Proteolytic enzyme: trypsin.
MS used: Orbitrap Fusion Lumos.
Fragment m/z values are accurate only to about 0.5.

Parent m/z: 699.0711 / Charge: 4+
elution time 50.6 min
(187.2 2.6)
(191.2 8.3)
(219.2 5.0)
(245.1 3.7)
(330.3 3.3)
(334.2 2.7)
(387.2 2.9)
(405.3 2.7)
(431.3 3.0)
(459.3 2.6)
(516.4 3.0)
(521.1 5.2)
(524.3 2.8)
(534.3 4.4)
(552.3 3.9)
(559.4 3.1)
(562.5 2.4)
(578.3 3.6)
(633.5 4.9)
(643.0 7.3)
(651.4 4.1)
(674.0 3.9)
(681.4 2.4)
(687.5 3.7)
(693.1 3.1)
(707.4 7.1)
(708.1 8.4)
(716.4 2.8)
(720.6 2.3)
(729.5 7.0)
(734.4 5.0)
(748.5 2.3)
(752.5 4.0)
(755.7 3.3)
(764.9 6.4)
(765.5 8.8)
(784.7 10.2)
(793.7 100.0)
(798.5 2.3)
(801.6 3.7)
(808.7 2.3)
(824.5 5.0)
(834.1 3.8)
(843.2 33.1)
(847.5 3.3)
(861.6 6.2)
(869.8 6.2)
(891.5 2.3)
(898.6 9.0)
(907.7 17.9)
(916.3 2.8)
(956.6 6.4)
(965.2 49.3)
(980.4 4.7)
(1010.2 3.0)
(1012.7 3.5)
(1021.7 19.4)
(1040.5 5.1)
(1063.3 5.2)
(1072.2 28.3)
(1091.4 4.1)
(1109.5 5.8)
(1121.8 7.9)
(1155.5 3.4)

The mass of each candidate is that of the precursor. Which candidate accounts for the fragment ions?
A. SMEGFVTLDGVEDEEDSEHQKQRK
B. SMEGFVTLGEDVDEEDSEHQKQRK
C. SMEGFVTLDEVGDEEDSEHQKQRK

Candidate C.

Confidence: firm
Fragment ions: y3 (431.3), y4 (559.4), y5 (687.5), y6 (824.5), y8 (1040.5), y9 (1155.5), y12++ (764.9), y13++ (793.7), y14++ (843.2), y15++ (907.7), y16++ (965.2), y17++ (1021.7), y18++ (1072.2), y19++ (1121.8), b2 (219.2), b4 (405.3), b5 (552.3), b6 (651.4), b7 (752.5), b9 (980.4), b10 (1109.5), y15-H2O++ (898.6), b7-H2O (734.4), b8-H2O (847.5), a2 (191.2), y13-H2O++ or y13-NH3++ (784.7)